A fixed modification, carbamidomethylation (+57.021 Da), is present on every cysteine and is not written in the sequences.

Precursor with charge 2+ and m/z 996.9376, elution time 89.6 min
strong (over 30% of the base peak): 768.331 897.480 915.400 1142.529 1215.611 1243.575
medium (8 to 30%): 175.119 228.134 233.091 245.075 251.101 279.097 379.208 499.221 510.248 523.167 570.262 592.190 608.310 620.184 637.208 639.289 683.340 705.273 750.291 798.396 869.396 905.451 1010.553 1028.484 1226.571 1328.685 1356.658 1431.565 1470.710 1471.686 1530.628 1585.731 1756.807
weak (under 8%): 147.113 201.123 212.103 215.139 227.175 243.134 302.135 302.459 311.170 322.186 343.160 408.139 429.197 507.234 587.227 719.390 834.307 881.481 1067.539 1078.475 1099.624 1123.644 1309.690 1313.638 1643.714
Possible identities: {"YDEDNLTNLFEEMGFR": "very strong"}
Formula: C87H125N21O31S
Theoretical neutral mass: 1991.8571 Da
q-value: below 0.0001
Organism: Nasonia vitripennis
Residues whose order the peaks leave open: Y1-D2
Annotation:
175.12: y1
215.14: int LT
228.13: int NL
245.08: int DE
251.10: a2
279.10: b2
322.19: y2
343.16: int DNL
379.21: y3
408.14: b3
510.25: y4
523.17: b4
620.18: b5-NH3
637.21: b5
639.29: y5
750.29: b6
768.33: y6
834.31: b7-NH3
915.40: y7
1028.48: y8
1078.48: b9
1142.53: y9
1243.58: y10
1356.66: y11
1470.71: y12
1585.73: y13

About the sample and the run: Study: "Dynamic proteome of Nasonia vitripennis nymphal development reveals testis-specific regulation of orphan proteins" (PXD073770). Source species: Nasonia vitripennis. Proteolysis: trypsin. Mass spectrometer used: Q Exactive HF.